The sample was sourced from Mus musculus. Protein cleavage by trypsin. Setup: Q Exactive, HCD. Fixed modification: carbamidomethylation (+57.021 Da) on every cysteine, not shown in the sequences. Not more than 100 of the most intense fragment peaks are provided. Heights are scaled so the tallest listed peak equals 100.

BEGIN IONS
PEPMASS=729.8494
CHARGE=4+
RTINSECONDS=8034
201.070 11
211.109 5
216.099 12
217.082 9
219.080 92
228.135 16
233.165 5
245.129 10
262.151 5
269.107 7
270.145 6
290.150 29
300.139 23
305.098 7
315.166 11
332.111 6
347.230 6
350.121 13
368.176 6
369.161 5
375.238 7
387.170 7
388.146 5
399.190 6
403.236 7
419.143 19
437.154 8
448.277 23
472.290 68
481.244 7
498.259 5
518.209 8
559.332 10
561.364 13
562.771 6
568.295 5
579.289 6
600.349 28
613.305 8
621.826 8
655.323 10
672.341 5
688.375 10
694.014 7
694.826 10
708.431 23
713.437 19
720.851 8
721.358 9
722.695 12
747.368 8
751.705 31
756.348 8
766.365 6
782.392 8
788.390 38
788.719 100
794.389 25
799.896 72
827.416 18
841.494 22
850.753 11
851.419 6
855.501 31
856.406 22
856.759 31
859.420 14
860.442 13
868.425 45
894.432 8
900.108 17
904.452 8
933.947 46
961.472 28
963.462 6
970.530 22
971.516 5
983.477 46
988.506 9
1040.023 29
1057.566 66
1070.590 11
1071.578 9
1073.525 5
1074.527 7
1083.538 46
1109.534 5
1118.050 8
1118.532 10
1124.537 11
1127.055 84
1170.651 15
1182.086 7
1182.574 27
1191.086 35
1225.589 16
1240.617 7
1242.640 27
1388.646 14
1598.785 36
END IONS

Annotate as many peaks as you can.
m/z 559.332: y4
m/z 688.375: y5
m/z 904.452: y7
m/z 961.472: y8
m/z 481.244: y8++
m/z 1124.537: y9
m/z 562.771: y9++
m/z 1225.589: y10
m/z 1388.646: y11
m/z 694.826: y11++
m/z 1598.785: y13
m/z 799.896: y13++
m/z 868.425: y14++
m/z 579.289: y14+++
m/z 933.947: y15++
m/z 983.477: y16++
m/z 1040.023: y17++
m/z 1083.538: y18++
m/z 722.695: y18+++
m/z 1127.055: y19++
m/z 751.705: y19+++
m/z 1191.086: y20++
m/z 794.389: y20+++
m/z 1240.617: y21++
m/z 827.416: y21+++
m/z 900.108: y23+++
m/z 219.080: b2
m/z 350.121: b3
m/z 437.154: b4
m/z 859.420: y14-H2O++
m/z 1074.527: y18-H2O++
m/z 1118.050: y19-H2O++
m/z 1118.532: y19-NH3++
m/z 1182.086: y20-H2O++
m/z 1182.574: y20-NH3++
m/z 201.070: b2-H2O
m/z 332.111: b3-H2O
m/z 419.143: b4-H2O
m/z 518.209: b5-H2O
m/z 216.099: int QS
m/z 217.082: int SE
m/z 228.135: int VQ
m/z 269.107: int MH
m/z 315.166: int SVQ
m/z 368.176: int VMH

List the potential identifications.
SMMSVQSSLVMHPIYTYGSEEQRQK
Reliability: 0.99

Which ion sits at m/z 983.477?
m/z 983.477 is labelled y16++, which refers to the last 16 residues (VMHPIYTYGSEEQRQK), charge 2+.

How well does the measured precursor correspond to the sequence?
We calculate m/z 729.8477, so the error is +2.4 ppm.

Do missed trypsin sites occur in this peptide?
The enzyme failed to cut after R23, giving a count of 1.